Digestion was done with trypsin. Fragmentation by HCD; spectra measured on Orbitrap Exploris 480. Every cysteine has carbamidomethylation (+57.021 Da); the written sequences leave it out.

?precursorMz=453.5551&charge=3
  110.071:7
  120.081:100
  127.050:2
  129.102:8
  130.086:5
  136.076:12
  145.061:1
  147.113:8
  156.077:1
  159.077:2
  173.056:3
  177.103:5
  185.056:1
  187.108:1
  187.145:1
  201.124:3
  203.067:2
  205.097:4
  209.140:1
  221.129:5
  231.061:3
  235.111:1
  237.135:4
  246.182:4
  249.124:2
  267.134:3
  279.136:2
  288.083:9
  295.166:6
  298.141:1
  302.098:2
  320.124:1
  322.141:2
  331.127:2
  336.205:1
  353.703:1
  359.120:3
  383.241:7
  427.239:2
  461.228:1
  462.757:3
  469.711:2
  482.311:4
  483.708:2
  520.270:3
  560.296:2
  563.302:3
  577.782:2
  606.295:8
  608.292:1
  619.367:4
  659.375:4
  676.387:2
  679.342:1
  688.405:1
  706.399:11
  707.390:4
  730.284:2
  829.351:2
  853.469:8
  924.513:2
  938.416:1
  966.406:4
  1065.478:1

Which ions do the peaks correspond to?
147.113 is y1 +K, 246.182 is y2 +V, 383.241 is y3 +H, 482.311 is y4 +V, 619.367 is y5 +H, 706.399 is y6 +S, 353.703 is y6^2, 853.469 is y7 +F, 427.239 is y7^2, 924.513 is y8 +A, 462.757 is y8^2, 520.270 is y9^2 +D, 577.782 is y10^2 +D, 606.295 is y11^2 +G, 205.097 is b2 +FG, 320.124 is b3 +D, 129.102 is y1-H2O, 130.086 is y1-NH3, 177.103 is a2, 145.061 is int(GD-CO), 173.056 is int(GD), 203.067 is int(DD-CO), 209.140 is int(HV-CO), 231.061 is int(DD), 237.135 is int(HV), 288.083 is int(GDD), 302.098 is int(DDA), 336.205 is int(VHV), 359.120 is int(GDDA), 461.228 is int(SHVH), 110.071 is imm. H, 120.081 is imm. F

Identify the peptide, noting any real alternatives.
FGDDAFSHVHVK
ID confidence: confident, 99%
Competing matches: n/a

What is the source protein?
Galectin (lgals2b, A0AB32TSX7), residues 114 to 125.

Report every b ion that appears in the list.
b2 and b3.

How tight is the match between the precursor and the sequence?
Calc. m/z 453.5544, error +1.4 ppm.

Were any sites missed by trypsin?
It has none.